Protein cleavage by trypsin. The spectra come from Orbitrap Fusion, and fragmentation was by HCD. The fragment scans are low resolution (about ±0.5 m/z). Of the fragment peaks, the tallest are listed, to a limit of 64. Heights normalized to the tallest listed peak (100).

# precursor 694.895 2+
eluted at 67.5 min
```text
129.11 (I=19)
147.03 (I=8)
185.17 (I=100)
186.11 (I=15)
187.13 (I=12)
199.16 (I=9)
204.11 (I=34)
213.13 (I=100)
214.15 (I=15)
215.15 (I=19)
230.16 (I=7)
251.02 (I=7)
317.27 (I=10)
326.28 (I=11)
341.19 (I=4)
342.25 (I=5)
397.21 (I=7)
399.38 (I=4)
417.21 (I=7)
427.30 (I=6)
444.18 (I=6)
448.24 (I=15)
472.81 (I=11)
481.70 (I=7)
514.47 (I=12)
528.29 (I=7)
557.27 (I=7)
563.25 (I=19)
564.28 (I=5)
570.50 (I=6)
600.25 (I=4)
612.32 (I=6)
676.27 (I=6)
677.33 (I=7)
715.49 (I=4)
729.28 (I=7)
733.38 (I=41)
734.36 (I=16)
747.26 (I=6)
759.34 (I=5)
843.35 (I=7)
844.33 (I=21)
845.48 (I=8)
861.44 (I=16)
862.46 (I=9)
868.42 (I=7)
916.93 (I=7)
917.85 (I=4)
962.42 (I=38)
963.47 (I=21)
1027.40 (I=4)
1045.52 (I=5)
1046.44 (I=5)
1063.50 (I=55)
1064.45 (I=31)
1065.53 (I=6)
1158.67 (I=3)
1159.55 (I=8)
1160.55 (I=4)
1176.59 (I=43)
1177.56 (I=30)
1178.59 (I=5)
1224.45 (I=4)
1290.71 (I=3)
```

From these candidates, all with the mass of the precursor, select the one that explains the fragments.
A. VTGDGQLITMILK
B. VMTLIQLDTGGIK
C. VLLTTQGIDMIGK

It's C: VLLTTQGIDMIGK. Matched b and y ions per candidate: 1 for A, 4 for B and 16 for C.

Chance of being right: 0.99
Fragment ions: a2 185.17; b2 213.13; y10 1063.50; y11 1176.59; y7 733.38; y9 962.42; y2 204.11; y10 13C 1064.45; y11 13C 1177.56; y8-NH3 844.33; y9 13C 963.47; y1-H2O 129.11; y5 563.25; y7 13C 734.36; y8 861.44; y4 448.24; y9-H2O++ 472.81; b3 326.28; y3 317.27; y8 13C 862.46; y11-NH3 1159.55; y8-NH3 13C 845.48; y1 147.03; y8-H2O 843.35; b5 528.29; y9++ 481.70; y6 676.27; b4 427.30; y5 13C 564.28; y10-NH3 1046.44; y10-H2O 1045.52; y11-NH3 13C 1160.55; y7-H2O 715.49; a4 399.38; y11-H2O 1158.67